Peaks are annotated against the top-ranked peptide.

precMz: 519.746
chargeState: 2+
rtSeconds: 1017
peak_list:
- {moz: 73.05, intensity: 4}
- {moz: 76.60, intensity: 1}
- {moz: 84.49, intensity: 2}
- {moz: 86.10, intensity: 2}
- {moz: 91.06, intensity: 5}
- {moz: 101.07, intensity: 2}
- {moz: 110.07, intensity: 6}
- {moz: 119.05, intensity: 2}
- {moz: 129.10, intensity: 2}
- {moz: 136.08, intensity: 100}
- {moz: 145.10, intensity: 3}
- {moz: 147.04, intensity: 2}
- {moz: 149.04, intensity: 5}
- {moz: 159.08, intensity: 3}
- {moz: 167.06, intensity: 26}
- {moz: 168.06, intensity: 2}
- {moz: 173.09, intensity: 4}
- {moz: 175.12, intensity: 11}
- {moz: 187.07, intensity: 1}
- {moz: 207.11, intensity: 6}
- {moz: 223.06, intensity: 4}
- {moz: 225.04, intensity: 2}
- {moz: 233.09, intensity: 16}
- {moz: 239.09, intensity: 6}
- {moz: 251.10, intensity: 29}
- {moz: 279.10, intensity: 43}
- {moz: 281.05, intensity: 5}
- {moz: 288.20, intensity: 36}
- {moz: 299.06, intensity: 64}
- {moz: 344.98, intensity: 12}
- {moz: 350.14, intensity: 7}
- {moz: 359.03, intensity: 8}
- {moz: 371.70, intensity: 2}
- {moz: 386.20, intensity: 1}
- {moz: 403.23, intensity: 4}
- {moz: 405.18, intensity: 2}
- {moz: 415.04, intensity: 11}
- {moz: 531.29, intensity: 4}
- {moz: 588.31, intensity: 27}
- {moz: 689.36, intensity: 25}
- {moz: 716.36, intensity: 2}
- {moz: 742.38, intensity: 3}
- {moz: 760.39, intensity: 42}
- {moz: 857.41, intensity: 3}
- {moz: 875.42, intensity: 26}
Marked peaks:
mz,ion
86.10,imm L/I
101.07,imm Q
136.08,imm Y
145.10,internal-AT-CO
159.08,internal-TG
173.09,internal-AT
175.12,y1
187.07,internal-DA
251.10,a2
279.10,b2
288.20,y2
350.14,b3
371.70,y7-H2O 2+
386.20,y3-NH3
403.23,y3
531.29,y4
588.31,y5
689.36,y6
742.38,y7-H2O
760.39,y7
857.41,y8-H2O
875.42,y8
Candidate sequences:
* YDATGQDLR | 99%
Elemental formula: C43H67N13O17
Theoretical neutral mass: 1037.4778 Da
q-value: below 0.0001
Observed mass: 1037.477 Da

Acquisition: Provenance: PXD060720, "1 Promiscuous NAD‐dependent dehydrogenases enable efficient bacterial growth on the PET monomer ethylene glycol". The sample originates from Paracoccus denitrificans SD1. Sample conditions: material: cells. The digest was prepared with trypsin. Instrument: Orbitrap Exploris 480; fragmentation: HCD.